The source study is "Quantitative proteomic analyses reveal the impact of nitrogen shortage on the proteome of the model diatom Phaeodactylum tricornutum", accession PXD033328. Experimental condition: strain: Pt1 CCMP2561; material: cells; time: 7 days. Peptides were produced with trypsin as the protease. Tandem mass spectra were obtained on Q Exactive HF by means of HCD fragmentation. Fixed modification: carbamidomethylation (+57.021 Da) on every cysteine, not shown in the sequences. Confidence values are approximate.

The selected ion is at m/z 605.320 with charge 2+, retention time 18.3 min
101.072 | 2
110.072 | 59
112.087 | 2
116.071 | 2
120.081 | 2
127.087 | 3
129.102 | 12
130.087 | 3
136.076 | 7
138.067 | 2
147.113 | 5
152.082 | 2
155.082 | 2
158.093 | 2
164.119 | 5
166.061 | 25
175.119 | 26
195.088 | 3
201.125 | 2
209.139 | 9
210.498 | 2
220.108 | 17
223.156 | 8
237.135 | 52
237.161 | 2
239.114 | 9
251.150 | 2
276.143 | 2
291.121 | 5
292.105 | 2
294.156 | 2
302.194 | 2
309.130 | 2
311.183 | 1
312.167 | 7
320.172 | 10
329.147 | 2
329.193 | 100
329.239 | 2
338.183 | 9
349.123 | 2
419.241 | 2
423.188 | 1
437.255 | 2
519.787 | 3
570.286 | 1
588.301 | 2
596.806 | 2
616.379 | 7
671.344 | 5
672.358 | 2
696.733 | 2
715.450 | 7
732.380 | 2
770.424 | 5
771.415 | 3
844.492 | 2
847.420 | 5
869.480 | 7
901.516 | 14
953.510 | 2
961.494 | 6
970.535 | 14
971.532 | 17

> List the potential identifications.
1. GNHGEVASALVR (almost certain)

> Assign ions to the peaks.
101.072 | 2 none
110.072 | 59 Imm-H
112.087 | 2 Imm-R-NH3
116.071 | 2 none
120.081 | 2 none
127.087 | 3 none
129.102 | 12 none
130.087 | 3 none
136.076 | 7 none
138.067 | 2 none
147.113 | 5 none
152.082 | 2 none
155.082 | 2 none
158.093 | 2 y1-NH3
164.119 | 5 none
166.061 | 25 none
175.119 | 26 y1
195.088 | 3 none
201.125 | 2 none
209.139 | 9 none
210.498 | 2 none
220.108 | 17 none
223.156 | 8 none
237.135 | 52 none
237.161 | 2 none
239.114 | 9 none
251.150 | 2 none
276.143 | 2 none
291.121 | 5 b3-H2O
292.105 | 2 b3-NH3
294.156 | 2 none
302.194 | 2 none
309.130 | 2 b3
311.183 | 1 none
312.167 | 7 none
320.172 | 10 none
329.147 | 2 none
329.193 | 100 none
329.239 | 2 none
338.183 | 9 none
349.123 | 2 b4-NH3
419.241 | 2 none
423.188 | 1 none
437.255 | 2 none
519.787 | 3 y10++
570.286 | 1 none
588.301 | 2 none
596.806 | 2 p-NH3++
616.379 | 7 y6
671.344 | 5 none
672.358 | 2 none
696.733 | 2 none
715.450 | 7 y7
732.380 | 2 none
770.424 | 5 none
771.415 | 3 none
844.492 | 2 y8
847.420 | 5 none
869.480 | 7 none
901.516 | 14 y9
953.510 | 2 none
961.494 | 6 none
970.535 | 14 none
971.532 | 17 none

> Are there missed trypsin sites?
No site was missed.

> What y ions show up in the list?
y1, y6, y7, y8, y9 and y10.

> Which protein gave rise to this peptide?
Ankyrin repeat protein (PTTT1_LOCUS14848, A0A8J9T9S8), residues 82 to 93.